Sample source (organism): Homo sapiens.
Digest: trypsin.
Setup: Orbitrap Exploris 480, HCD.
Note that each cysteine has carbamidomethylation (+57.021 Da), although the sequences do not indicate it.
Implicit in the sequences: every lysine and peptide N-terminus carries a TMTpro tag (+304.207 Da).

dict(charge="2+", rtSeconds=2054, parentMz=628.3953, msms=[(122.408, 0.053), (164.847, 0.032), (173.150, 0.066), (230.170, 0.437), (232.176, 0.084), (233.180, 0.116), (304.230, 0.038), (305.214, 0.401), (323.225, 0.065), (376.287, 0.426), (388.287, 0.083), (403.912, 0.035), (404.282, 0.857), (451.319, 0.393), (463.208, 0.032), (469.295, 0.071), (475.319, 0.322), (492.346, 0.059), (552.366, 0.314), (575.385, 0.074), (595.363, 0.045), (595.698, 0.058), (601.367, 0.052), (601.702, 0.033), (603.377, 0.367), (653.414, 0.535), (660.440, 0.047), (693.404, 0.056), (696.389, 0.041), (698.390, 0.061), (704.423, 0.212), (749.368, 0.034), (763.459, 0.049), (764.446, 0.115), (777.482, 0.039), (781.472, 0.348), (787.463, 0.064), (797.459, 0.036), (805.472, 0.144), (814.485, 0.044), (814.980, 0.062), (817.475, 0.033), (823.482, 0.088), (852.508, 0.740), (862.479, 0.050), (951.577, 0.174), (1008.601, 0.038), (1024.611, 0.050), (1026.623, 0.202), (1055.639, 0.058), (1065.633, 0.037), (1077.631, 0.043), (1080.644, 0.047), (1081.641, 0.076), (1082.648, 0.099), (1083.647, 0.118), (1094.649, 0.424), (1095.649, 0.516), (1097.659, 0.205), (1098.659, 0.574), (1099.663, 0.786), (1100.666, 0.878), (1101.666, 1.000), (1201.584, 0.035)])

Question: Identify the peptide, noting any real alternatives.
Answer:
1. GLGATTK	strong

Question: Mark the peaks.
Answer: y1 at 451.32; y2 at 552.37; y3 at 653.41; y5 at 781.47; b2 at 475.32; b4 at 603.38; b5 at 704.42; b6 at 805.47; y5-H2O at 763.46; y5-NH3 at 764.45; b6-H2O at 787.46; a4 at 575.39; a6 at 777.48; whole tag at 305.21

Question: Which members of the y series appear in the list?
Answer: y1, y2, y3 and y5.